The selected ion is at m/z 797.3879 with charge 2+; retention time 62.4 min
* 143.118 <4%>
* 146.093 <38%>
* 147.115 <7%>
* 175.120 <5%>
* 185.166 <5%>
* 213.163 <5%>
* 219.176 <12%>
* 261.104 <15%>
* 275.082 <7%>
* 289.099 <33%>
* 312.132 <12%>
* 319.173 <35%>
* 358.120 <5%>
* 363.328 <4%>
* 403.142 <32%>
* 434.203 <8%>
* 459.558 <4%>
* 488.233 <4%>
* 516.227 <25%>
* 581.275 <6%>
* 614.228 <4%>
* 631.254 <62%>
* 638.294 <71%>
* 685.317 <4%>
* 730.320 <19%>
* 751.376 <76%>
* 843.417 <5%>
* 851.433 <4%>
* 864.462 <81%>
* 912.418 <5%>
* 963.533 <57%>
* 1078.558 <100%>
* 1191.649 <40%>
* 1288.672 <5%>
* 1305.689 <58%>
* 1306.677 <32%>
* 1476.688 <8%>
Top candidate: (cam)-AC(cam)NLDVILGFDGSR
Certainty: 85%
Other possibilities: another sequence or form (15%)
Modifications: carbamidomethylation on the N-terminus and carbamidomethylation on C2; Calculated monoisotopic mass: 1592.7617 Da; Precursor error: -0.3 ppm; Explained intensity: 85%; Bond coverage: 11 of 13
Fragment assignments:
175.120 y1 +R
319.173 y3 +GS
434.203 y4 +D
581.275 y5 +F
638.294 y6 +G
751.376 y7 +L
864.462 y8 +I
963.533 y9 +V
1078.558 y10 +D
1191.649 y11 +L
1305.689 y12 +N
289.099 b2 +(cam)-AC(cam)
403.142 b3 +N
516.227 b4 +L
631.254 b5 +D
730.320 b6 +V
843.417 b7 +I
1288.672 y12-NH3
614.228 b5-NH3
261.104 a2
488.233 a4
185.166 int. VI-CO
213.163 int. VI
275.082 int. C(cam)N

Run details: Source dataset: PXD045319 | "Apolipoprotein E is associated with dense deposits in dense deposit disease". The sample was obtained from Homo sapiens. Recorded for this sample: material: laser-microdissected glomeruli (FFPE kidney biopsy); clinical group: dense deposit disease. Enzyme used for proteolysis: trypsin.